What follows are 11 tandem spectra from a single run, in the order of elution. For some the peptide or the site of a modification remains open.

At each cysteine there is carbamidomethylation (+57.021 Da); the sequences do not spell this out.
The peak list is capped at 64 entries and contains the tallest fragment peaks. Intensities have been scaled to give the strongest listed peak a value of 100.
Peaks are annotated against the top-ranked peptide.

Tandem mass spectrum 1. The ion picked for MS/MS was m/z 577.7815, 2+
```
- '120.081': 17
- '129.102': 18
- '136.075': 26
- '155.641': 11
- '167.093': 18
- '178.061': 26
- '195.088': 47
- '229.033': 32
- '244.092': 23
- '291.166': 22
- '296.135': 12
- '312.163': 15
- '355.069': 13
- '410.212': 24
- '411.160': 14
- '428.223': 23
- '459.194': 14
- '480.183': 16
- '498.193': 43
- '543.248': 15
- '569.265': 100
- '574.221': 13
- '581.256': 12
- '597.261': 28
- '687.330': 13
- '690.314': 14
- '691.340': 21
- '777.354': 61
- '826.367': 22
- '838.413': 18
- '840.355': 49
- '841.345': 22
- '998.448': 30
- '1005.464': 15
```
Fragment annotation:
| m/z | ion |
|---|---|
| 120.081 | imm F |
| 312.163 | y3-17 |
| 569.265 | parent-17^2 |
| 691.340 | y7 |
| 826.367 | b7 |
| 838.413 | y8 |
| 998.448 | y9 |
Call: RCFFGASPGR [high]
Further peaks fit a co-eluting peptide: GHTDSVQDISFDHSGK (3+, m/z 577.26): b2 195.088, y3 291.166, b3 296.135, b4 411.160, y4 428.223, b5 498.193, y5 543.248, b6 597.261, y7 777.354, y9 1005.464

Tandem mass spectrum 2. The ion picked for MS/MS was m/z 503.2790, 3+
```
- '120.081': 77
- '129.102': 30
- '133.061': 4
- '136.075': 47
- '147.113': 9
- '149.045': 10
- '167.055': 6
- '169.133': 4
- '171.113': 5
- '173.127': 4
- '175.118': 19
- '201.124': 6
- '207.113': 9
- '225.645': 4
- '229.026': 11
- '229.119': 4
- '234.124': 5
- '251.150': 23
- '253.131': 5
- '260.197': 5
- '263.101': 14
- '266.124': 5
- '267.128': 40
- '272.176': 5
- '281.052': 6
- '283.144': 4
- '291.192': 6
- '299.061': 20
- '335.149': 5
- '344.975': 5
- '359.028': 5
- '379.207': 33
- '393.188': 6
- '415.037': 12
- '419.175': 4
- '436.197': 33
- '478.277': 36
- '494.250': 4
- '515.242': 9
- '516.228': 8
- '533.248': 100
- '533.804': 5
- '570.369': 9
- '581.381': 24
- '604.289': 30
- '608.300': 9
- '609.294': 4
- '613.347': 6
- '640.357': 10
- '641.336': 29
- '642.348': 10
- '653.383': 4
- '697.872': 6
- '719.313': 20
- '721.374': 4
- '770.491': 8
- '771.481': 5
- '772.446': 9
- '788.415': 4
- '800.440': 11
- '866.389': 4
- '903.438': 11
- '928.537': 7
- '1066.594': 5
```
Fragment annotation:
| m/z | ion |
|---|---|
| 129.102 | y1-18 |
| 147.113 | y1 |
| 201.124 | a2 |
| 229.119 | b2 |
| 260.197 | y2 |
| 533.804 | y9^2 |
| 640.357 | y11^2 |
| 697.872 | y12^2 |
| 1066.594 | y9 |
Call: LDNVLLDRDGHIK [high]
Further peaks fit a co-eluting peptide: LHQVYFDAPTCR (3+, m/z 502.91): y1 175.118, b2 251.150, y2 335.149, b3 379.207, y3 436.197, b4 478.277, y4 533.248, y5 604.289, b5 641.336, y6 719.313, y7 866.389, b7 903.438

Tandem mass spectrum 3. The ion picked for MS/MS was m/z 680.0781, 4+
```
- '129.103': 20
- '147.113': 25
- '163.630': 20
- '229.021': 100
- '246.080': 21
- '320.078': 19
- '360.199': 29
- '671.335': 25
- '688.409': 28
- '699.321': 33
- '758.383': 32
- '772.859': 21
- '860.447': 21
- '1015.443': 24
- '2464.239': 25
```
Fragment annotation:
| m/z | ion |
|---|---|
| 360.199 | y4 |
| 688.409 | b7 |
| 699.321 | y14^2 |
| 758.383 | y8 |
| 1015.443 | y20^2 |
Call: GPVLAHLPSSDVM[Oxidation]ASNHETPEATGAGR [low]

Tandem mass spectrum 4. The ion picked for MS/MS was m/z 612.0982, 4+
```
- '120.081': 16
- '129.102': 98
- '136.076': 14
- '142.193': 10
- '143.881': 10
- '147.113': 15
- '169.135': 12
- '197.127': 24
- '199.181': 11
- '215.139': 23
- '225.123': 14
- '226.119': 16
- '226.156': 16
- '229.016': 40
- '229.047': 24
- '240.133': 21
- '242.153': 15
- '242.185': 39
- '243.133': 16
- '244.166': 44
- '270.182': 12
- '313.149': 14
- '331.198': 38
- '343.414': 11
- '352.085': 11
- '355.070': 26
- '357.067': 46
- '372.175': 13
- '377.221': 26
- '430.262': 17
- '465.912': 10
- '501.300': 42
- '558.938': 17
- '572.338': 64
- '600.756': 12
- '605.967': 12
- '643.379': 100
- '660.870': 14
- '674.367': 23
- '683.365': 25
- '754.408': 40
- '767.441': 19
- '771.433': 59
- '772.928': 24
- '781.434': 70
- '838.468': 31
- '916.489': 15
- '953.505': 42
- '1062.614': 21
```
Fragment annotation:
| m/z | ion |
|---|---|
| 129.102 | y1-18 |
| 147.113 | y1 |
| 197.127 | internal PV |
| 215.139 | a2 |
| 225.123 | b2-18 |
| 226.119 | internal PQ |
| 226.156 | y2-18 |
| 242.153 | y5-18^2 |
| 243.133 | b2 |
| 244.166 | y2 |
| 313.149 | internal PQS |
| 331.198 | y3 |
| 372.175 | b3 |
| 377.221 | y8-18^2 |
| 430.262 | y4 |
| 501.300 | y5 |
| 572.338 | y6 |
| 643.379 | y7 |
| 674.367 | b12-18^2 |
| 683.365 | b12^2 |
| 754.408 | y8-17 |
| 771.433 | y8 |
| 772.928 | b14-17^2 |
| 781.434 | b14^2 |
| 838.468 | b7 |
| 1062.614 | y11-18 |
Call: ELEKPIQSKPQSPVIQAAAVSPK [very high]

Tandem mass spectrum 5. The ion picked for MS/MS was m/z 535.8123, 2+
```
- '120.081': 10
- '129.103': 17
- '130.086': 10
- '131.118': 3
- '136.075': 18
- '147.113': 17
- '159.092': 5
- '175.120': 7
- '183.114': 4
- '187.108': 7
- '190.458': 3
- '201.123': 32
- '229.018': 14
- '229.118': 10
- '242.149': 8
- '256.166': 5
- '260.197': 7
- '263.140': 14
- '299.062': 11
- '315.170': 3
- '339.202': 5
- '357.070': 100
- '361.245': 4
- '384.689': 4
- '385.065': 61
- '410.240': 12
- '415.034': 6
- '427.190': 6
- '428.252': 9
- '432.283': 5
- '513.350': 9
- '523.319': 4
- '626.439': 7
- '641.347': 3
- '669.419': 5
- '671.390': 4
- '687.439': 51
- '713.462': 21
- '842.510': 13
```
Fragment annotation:
| m/z | ion |
|---|---|
| 129.103 | y1-18 |
| 130.086 | y1-17 |
| 147.113 | y1 |
| 201.123 | a2 |
| 229.118 | b2 |
| 513.350 | y4 |
| 626.439 | y5 |
| 713.462 | y6 |
| 842.510 | y7 |
Call: DLESIIRPK [very high]

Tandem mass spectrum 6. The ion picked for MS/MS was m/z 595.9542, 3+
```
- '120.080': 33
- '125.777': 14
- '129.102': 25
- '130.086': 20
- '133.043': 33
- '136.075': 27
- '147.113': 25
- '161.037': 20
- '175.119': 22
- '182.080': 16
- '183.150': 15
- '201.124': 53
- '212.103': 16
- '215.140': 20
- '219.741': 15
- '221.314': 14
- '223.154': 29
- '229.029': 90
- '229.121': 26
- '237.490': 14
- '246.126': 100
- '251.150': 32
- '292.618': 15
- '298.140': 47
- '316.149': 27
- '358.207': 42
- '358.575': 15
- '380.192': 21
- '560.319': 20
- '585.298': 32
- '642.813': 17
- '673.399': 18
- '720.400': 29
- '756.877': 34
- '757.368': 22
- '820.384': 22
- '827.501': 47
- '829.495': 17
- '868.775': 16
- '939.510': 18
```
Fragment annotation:
| m/z | ion |
|---|---|
| 129.102 | y1-18 |
| 130.086 | y1-17 |
| 133.043 | a1 |
| 136.075 | imm Y |
| 147.113 | y1 |
| 246.126 | a2 |
| 380.192 | internal EHI |
| 560.319 | y4 |
| 585.298 | y9^2 |
| 642.813 | y10^2 |
| 673.399 | y5 |
| 756.877 | y12^2 |
| 820.384 | b13^2 |
| 939.510 | y7 |
Call: CIDLDTEEHIYHLK [very high]

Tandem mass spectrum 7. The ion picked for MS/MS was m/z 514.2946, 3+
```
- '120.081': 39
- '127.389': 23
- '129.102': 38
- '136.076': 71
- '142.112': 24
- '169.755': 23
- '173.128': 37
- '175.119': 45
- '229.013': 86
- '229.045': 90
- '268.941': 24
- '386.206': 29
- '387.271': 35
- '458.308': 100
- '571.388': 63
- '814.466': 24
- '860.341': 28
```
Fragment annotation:
| m/z | ion |
|---|---|
| 175.119 | y1 |
| 386.206 | b4 |
| 387.271 | y3 |
| 458.308 | y4 |
| 571.388 | y5 |
| 814.466 | y7 |
Call: GKEALVENEIAVLR [high]

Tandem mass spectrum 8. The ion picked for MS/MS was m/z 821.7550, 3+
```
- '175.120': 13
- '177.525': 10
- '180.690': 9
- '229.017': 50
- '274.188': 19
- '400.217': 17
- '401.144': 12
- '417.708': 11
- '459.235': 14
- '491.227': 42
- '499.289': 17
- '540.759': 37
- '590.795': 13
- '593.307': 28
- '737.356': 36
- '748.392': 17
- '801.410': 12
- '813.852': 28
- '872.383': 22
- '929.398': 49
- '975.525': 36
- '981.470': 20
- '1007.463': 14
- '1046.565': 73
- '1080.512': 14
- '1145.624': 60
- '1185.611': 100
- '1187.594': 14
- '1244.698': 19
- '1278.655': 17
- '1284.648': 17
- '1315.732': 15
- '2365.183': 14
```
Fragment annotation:
| m/z | ion |
|---|---|
| 175.120 | y1 |
| 274.188 | y2 |
| 417.708 | b8^2 |
| 491.227 | b9^2 |
| 540.759 | b10^2 |
| 593.307 | y10^2 |
| 737.356 | b7 |
| 1080.512 | b10 |
| 1185.611 | y10 |
| 1278.655 | b12 |
Call: RPEGPAEPM[Oxidation]VVVPVDVEKEDVR [high]
Further peaks fit a co-eluting peptide: ISQAVVAQVTGISQSR (2+, m/z 822.46): b4 400.217, b5 499.289, y7 748.392, y9 975.525, y10 1046.565, y11 1145.624, y12 1244.698, y13 1315.732

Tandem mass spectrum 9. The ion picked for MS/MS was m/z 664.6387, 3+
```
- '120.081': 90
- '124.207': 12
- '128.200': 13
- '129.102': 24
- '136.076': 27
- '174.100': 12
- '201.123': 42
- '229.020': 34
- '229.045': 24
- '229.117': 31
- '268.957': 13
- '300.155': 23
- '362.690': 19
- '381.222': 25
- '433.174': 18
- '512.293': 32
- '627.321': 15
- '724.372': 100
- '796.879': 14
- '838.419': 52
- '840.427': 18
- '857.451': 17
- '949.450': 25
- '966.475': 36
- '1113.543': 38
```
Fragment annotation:
| m/z | ion |
|---|---|
| 120.081 | imm F |
| 201.123 | a2 |
| 229.117 | b2 |
| 362.690 | y6^2 |
| 512.293 | y4 |
| 627.321 | y5 |
| 724.372 | y6 |
| 838.419 | y7 |
| 949.450 | y8-17 |
| 966.475 | y8 |
| 1113.543 | y9 |
Call: LDEATDSFFQNPDSLHR [high]

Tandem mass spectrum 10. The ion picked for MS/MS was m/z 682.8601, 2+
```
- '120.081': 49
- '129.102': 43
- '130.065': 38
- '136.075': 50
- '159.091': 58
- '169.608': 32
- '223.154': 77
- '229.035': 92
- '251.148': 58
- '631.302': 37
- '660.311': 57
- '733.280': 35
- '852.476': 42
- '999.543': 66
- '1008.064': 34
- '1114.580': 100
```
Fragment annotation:
| m/z | ion |
|---|---|
| 120.081 | imm F |
| 223.154 | a2 |
| 251.148 | b2 |
| 852.476 | y7 |
| 999.543 | y8 |
| 1114.580 | y9 |
Call: HIDFPIPCPLR [high]

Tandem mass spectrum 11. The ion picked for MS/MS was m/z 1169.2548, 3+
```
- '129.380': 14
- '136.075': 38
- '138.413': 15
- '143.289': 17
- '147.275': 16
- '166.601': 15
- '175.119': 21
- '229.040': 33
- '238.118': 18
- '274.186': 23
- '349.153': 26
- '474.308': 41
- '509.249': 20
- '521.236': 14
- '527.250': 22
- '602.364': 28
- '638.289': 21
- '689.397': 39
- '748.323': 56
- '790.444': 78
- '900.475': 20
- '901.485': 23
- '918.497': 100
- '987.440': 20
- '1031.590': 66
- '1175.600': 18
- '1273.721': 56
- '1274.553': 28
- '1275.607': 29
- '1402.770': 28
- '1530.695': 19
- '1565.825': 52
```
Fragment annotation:
| m/z | ion |
|---|---|
| 136.075 | imm Y |
| 175.119 | y1 |
| 274.186 | y2 |
| 349.153 | internal YGQ |
| 474.308 | y4 |
| 527.250 | internal PAAEGT |
| 602.364 | y5 |
| 689.397 | y6 |
| 748.323 | b7 |
| 790.444 | y7 |
| 900.475 | y8-18 |
| 901.485 | y8-17 |
| 918.497 | y8 |
| 987.440 | b10 |
| 1031.590 | y9 |
| 1273.721 | y11 |
| 1274.553 | b13 |
| 1402.770 | y12 |
| 1565.825 | y13 |
Call: EYGQAAQPAAEGTPASLGAAVYEEILQTSQSIVR [high]

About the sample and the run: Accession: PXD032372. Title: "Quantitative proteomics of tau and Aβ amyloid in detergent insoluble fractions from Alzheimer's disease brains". Origin (species): Homo sapiens. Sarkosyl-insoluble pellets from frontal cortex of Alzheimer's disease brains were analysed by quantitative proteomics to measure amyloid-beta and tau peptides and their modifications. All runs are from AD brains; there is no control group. The proteins underwent trypsin digestion. The measurements used Orbitrap Eclipse as the mass spectrometer and HCD for fragmentation.